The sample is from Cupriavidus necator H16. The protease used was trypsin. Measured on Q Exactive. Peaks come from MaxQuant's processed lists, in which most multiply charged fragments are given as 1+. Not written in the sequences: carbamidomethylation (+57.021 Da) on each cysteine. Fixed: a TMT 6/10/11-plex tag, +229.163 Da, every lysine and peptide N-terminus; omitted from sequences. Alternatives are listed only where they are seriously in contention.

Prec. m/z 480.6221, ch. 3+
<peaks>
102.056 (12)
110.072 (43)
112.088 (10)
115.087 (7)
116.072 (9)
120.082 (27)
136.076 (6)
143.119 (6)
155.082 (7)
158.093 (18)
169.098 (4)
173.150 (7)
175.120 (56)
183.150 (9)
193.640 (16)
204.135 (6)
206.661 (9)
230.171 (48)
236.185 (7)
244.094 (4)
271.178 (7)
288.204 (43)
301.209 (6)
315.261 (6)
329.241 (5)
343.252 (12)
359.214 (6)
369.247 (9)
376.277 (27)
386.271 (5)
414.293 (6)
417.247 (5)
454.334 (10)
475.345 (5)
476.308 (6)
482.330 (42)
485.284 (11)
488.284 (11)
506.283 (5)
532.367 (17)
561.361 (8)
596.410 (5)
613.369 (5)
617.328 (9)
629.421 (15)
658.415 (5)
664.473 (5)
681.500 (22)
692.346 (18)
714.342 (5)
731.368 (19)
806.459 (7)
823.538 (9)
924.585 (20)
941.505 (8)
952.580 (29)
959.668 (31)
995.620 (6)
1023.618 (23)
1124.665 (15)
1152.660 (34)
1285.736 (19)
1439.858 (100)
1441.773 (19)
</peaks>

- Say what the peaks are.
  prec 1439.858
y1 175.120
tag ion 230.171
y2 288.204
b2-NH3 482.330
b8 1152.660
b6 952.580
b7 1023.618
a6 924.585
y6 731.368
y1-NH3 158.093
b1++ 193.640
a8 1124.665
imm(E) 102.056
y4 488.284
imm(R-NH3) 112.088
y5 617.328
b5 823.538
y8 941.505
y2-NH3 271.178
a7 995.620
y6-NH3 714.342
b3 596.410
y3 417.247
b1 386.271

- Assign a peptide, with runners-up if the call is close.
  RIPINEAELR
Estimated probability: 99%

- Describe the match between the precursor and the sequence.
  Taking 480.6226 as the calculated m/z, the error equals -1.0 ppm.